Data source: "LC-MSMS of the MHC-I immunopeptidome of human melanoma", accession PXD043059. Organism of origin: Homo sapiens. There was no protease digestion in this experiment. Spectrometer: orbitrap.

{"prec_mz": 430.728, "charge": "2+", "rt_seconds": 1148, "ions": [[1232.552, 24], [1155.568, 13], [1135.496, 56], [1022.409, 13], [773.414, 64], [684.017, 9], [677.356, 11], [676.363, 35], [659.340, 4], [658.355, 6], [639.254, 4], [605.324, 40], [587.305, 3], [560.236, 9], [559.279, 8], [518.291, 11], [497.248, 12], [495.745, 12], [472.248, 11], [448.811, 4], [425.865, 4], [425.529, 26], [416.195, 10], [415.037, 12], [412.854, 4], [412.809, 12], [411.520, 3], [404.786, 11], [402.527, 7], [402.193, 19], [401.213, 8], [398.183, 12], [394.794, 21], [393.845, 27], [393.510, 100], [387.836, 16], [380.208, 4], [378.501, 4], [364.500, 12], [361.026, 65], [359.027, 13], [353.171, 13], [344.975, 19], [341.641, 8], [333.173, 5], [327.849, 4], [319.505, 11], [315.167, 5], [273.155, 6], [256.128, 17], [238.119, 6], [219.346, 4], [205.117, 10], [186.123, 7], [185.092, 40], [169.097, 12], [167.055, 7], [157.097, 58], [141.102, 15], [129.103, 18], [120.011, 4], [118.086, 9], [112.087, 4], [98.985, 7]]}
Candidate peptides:
* SPASGKQSV (prob. 0.99)
Molecular formula: C35H61N11O14 | Matched intensity: 32% | Bond coverage: 7 of 8 | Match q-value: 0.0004 | Measured neutral mass: 859.441 Da
Peaks accounted for: 118.09 (y1+) | 205.12 (y2+) | 333.17 (y3+) | 518.29 (y5+) | 605.32 (y6+) | 676.36 (y7+) | 773.41 (y8+) | 185.09 (b2+) | 256.13 (b3+) | 315.17 (y3-H2O+) | 587.31 (y6-H2O+) | 658.36 (y7-H2O+) | 659.34 (y7-NH3+) | 238.12 (b3-H2O+) | 157.10 (a2+) | 273.16 (internal SGK) | 401.21 (internal SGKQ)